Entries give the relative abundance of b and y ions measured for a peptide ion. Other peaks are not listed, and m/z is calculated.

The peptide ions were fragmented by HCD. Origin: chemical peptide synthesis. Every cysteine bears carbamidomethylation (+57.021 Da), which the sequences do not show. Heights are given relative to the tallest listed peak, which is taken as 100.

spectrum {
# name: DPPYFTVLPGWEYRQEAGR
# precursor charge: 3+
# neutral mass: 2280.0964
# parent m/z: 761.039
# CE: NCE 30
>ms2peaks
1. m/z 1035.0156: 100.00 [y17^2]
2. m/z 904.9576: 67.72 [y15^2]
3. m/z 831.4233: 58.94 [y14^2]
4. m/z 674.8233: 42.36 [y11^2]
5. m/z 986.4892: 33.35 [y16^2]
6. m/z 731.3653: 25.63 [y12^2]
7. m/z 213.0870: 23.72 [b2]
8. m/z 780.8995: 23.72 [y13^2]
9. m/z 310.1397: 16.93 [b3]
10. m/z 473.2031: 8.84 [b4]
11. m/z 303.1775: 6.76 [y3]
12. m/z 620.2715: 6.23 [b5]
13. m/z 440.2252: 4.35 [y7^2]
14. m/z 175.1190: 3.95 [y1]
15. m/z 1348.6393: 3.88 [y11]
16. m/z 879.4431: 2.65 [y7]
17. m/z 933.4716: 2.53 [b8]
18. m/z 626.2969: 2.37 [y10^2]
19. m/z 560.2787: 2.32 [y5]
20. m/z 820.3876: 1.14 [b7]
21. m/z 597.7861: 0.60 [y9^2]
22. m/z 232.1404: 0.58 [y2]
}

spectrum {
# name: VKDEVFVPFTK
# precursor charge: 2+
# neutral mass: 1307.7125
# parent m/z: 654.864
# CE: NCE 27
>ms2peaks
1. m/z 492.2816: 100.00 [y4]
2. m/z 1081.5564: 82.23 [y9]
3. m/z 605.3293: 61.72 [y10^2]
4. m/z 738.4185: 41.72 [y6]
5. m/z 228.1707: 37.89 [b2]
6. m/z 817.4454: 26.98 [b7]
7. m/z 837.4869: 18.90 [y7]
8. m/z 571.3086: 17.86 [b5]
9. m/z 343.1976: 15.94 [b3]
10. m/z 591.3501: 15.62 [y5]
11. m/z 966.5295: 15.43 [y8]
12. m/z 472.2402: 13.27 [b4]
13. m/z 248.1605: 13.13 [y2]
14. m/z 718.3770: 12.48 [b6]
15. m/z 147.1128: 7.48 [y1]
16. m/z 1061.5667: 4.26 [b9]
17. m/z 395.2289: 3.62 [y3]
18. m/z 1162.6143: 3.11 [b10]
19. m/z 1209.6514: 1.48 [y10]
20. m/z 914.4982: 1.14 [b8]
21. m/z 457.7527: 0.93 [b8^2]
22. m/z 581.8108: 0.56 [b10^2]
}

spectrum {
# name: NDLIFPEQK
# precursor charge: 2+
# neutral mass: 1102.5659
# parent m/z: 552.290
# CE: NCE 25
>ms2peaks
1. m/z 648.3351: 100.00 [y5]
2. m/z 343.1612: 95.65 [b3]
3. m/z 761.4192: 56.88 [y6]
4. m/z 501.2667: 51.27 [y4]
5. m/z 230.0771: 47.24 [b2]
6. m/z 874.5033: 24.30 [y7]
7. m/z 456.2453: 20.39 [b4]
8. m/z 275.1714: 5.60 [y2]
9. m/z 603.3137: 3.58 [b5]
10. m/z 147.1128: 2.92 [y1]
11. m/z 989.5302: 2.50 [y8]
12. m/z 404.2140: 2.24 [y3]
13. m/z 437.7553: 1.94 [y7^2]
14. m/z 381.2133: 1.17 [y6^2]
15. m/z 324.6712: 0.77 [y5^2]
16. m/z 495.2687: 0.49 [y8^2]
17. m/z 957.4677: 0.32 [b8]
18. m/z 829.4091: 0.19 [b7]
19. m/z 700.3665: 0.18 [b6]
20. m/z 251.1370: 0.11 [y4^2]
}

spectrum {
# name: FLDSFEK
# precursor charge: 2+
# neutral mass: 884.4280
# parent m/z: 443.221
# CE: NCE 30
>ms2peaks
1. m/z 625.2828: 100.00 [y5]
2. m/z 738.3668: 36.43 [y6]
3. m/z 147.1128: 20.52 [y1]
4. m/z 510.2558: 19.87 [y4]
5. m/z 261.1598: 13.76 [b2]
6. m/z 276.1554: 9.95 [y2]
7. m/z 423.2238: 6.54 [y3]
8. m/z 376.1867: 3.10 [b3]
9. m/z 369.6871: 1.66 [y6^2]
}

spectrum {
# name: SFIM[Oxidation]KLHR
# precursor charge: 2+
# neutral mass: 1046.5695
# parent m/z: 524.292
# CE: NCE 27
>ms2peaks
1. m/z 407.2418: 100.00 [y6^2]
2. m/z 175.1190: 97.22 [y1]
3. m/z 235.1077: 65.23 [b2]
4. m/z 700.3923: 52.88 [y5]
5. m/z 553.3569: 52.20 [y4]
6. m/z 312.1779: 41.41 [y2]
7. m/z 873.4651: 37.40 [b7]
8. m/z 813.4764: 35.21 [y6]
9. m/z 425.2619: 31.13 [y3]
10. m/z 480.7760: 30.10 [y7^2]
11. m/z 348.1918: 26.10 [b3]
12. m/z 350.6998: 20.24 [y5^2]
13. m/z 736.4062: 12.45 [b6]
14. m/z 623.3221: 5.77 [b5]
}

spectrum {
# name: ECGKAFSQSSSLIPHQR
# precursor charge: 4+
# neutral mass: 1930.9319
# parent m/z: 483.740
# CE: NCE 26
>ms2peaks
1. m/z 537.2892: 100.00 [y4]
2. m/z 512.7803: 22.90 [y9^2]
3. m/z 269.1483: 21.08 [y4^2]
4. m/z 469.2643: 12.81 [y8^2]
5. m/z 548.2935: 10.69 [y15^3]
6. m/z 650.3733: 8.84 [y5]
7. m/z 425.7483: 6.57 [y7^2]
8. m/z 440.2365: 5.68 [y3]
9. m/z 175.1190: 4.66 [y1]
10. m/z 325.6903: 4.58 [y5^2]
11. m/z 303.1775: 3.81 [y2]
12. m/z 763.4573: 3.09 [y6]
13. m/z 290.0805: 2.84 [b2]
14. m/z 576.8096: 2.51 [y10^2]
15. m/z 620.3256: 2.10 [y11^2]
16. m/z 693.8599: 1.86 [y12^2]
17. m/z 850.4894: 1.86 [y7]
18. m/z 780.3345: 1.86 [b7]
19. m/z 601.6371: 1.75 [y16^3]
20. m/z 220.6219: 1.65 [y3^2]
21. m/z 585.2482: 1.62 [b11^2]
22. m/z 382.2323: 1.57 [y6^2]
23. m/z 384.8755: 1.52 [y10^3]
24. m/z 529.2864: 1.51 [y14^3]
25. m/z 693.3025: 1.48 [b6]
26. m/z 413.8862: 1.46 [y11^3]
27. m/z 342.1893: 1.28 [y9^3]
28. m/z 1024.5535: 1.28 [y9]
29. m/z 729.3784: 1.21 [y13^2]
30. m/z 462.9090: 1.18 [y12^3]
}

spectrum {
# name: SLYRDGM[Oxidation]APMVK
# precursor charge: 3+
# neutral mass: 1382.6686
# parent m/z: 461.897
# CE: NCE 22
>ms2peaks
1. m/z 592.2836: 100.00 [y10^2]
2. m/z 201.1234: 11.96 [b2]
3. m/z 648.8256: 5.92 [y11^2]
4. m/z 474.2745: 5.01 [y4]
5. m/z 510.7519: 3.92 [y9^2]
6. m/z 147.1128: 3.21 [y1]
7. m/z 635.3148: 2.88 [b5]
8. m/z 545.3116: 2.12 [y5]
9. m/z 237.6409: 1.59 [y4^2]
10. m/z 420.1895: 1.19 [b7^2]
11. m/z 246.1812: 1.08 [y2]
12. m/z 692.3362: 0.98 [b6]
13. m/z 692.3470: 0.98 [y6]
14. m/z 839.3716: 0.83 [b7]
15. m/z 455.7080: 0.67 [b8^2]
16. m/z 910.4088: 0.54 [b8]
17. m/z 273.1594: 0.48 [y5^2]
}

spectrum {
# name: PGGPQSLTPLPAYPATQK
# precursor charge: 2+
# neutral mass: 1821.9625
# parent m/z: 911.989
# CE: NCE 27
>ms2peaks
1. m/z 1085.5990: 100.00 [y10]
2. m/z 544.3090: 83.98 [y5]
3. m/z 875.4622: 64.01 [y8]
4. m/z 1186.6466: 56.84 [y11]
5. m/z 738.3781: 51.32 [b8]
6. m/z 948.5149: 35.11 [b10]
7. m/z 637.3304: 33.50 [b7]
8. m/z 437.2143: 27.08 [b5]
9. m/z 1279.6681: 26.03 [b13]
10. m/z 707.3723: 16.33 [y6]
11. m/z 524.2463: 14.77 [b6]
12. m/z 806.4407: 11.63 [y15^2]
13. m/z 1299.7307: 11.26 [y12]
14. m/z 376.2191: 10.94 [y3]
15. m/z 1386.7627: 10.49 [y13]
16. m/z 835.4308: 9.47 [b9]
17. m/z 834.9514: 8.64 [y16^2]
18. m/z 1116.6047: 8.37 [b12]
19. m/z 275.1714: 6.92 [y2]
20. m/z 147.1128: 3.99 [y1]
21. m/z 988.5462: 3.46 [y9]
22. m/z 447.2562: 3.05 [y4]
23. m/z 778.4094: 2.27 [y7]
24. m/z 212.1030: 2.12 [b3]
25. m/z 1548.8057: 2.01 [b16]
26. m/z 1447.7579: 1.85 [b15]
27. m/z 863.4622: 1.70 [y17^2]
28. m/z 309.1557: 1.41 [b4]
29. m/z 155.0815: 0.73 [b2]
30. m/z 1045.5676: 0.70 [b11]
}

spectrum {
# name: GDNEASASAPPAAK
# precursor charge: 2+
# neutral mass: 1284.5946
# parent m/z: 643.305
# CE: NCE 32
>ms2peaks
1. m/z 483.2926: 100.00 [y5]
2. m/z 799.4308: 77.44 [y9]
3. m/z 870.4680: 46.14 [y10]
4. m/z 641.3617: 40.21 [y7]
5. m/z 712.3988: 32.54 [y8]
6. m/z 554.3297: 18.08 [y6]
7. m/z 416.1412: 14.20 [b4]
8. m/z 386.2398: 13.64 [y4]
9. m/z 287.0986: 13.61 [b3]
10. m/z 487.1783: 10.18 [b5]
11. m/z 147.1128: 9.65 [y1]
12. m/z 999.5106: 7.16 [y11]
13. m/z 218.1499: 5.27 [y2]
14. m/z 173.0557: 4.17 [b2]
}

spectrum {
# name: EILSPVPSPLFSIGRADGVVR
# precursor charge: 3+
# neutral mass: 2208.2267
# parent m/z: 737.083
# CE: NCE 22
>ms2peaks
1. m/z 737.4122: 100.00 [y14^2]
2. m/z 883.9992: 87.55 [y17^2]
3. m/z 785.9387: 46.51 [y15^2]
4. m/z 927.5153: 29.30 [y18^2]
5. m/z 443.2500: 18.46 [b4]
6. m/z 984.0573: 18.09 [y19^2]
7. m/z 243.1339: 17.40 [b2]
8. m/z 356.2180: 11.37 [b3]
9. m/z 639.3712: 3.42 [b6]
10. m/z 835.4728: 2.89 [y16^2]
11. m/z 430.2773: 1.76 [y4]
12. m/z 693.8962: 1.07 [y13^2]
13. m/z 175.1190: 0.90 [y1]
14. m/z 797.4536: 0.61 [b15^2]
15. m/z 540.3028: 0.53 [b5]
}

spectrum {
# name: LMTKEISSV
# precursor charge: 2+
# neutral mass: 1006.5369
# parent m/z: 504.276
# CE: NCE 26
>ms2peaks
1. m/z 763.4196: 100.00 [y7]
2. m/z 205.1183: 41.55 [y2]
3. m/z 118.0863: 26.66 [y1]
4. m/z 245.1318: 25.29 [b2]
5. m/z 894.4601: 24.16 [y8]
6. m/z 890.4652: 19.84 [b8]
7. m/z 803.4332: 17.36 [b7]
8. m/z 716.4011: 14.00 [b6]
9. m/z 603.3171: 12.94 [b5]
10. m/z 292.1503: 8.86 [y3]
11. m/z 662.3719: 8.32 [y6]
12. m/z 346.1795: 7.50 [b3]
}

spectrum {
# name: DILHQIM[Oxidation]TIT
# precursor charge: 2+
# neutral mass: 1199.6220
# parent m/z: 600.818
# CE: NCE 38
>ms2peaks
1. m/z 607.3198: 100.00 [b5]
2. m/z 720.4039: 95.70 [b6]
3. m/z 867.4393: 44.09 [b7]
4. m/z 479.2613: 41.60 [b4]
5. m/z 229.1183: 27.83 [b2]
6. m/z 120.0655: 23.62 [y1]
7. m/z 722.3753: 20.39 [y6]
8. m/z 968.4870: 17.21 [b8]
9. m/z 434.2233: 13.75 [b7^2]
10. m/z 233.1496: 10.65 [y2]
11. m/z 360.7056: 7.18 [b6^2]
12. m/z 484.7471: 4.48 [b8^2]
13. m/z 342.2024: 4.11 [b3]
14. m/z 304.1635: 2.86 [b5^2]
}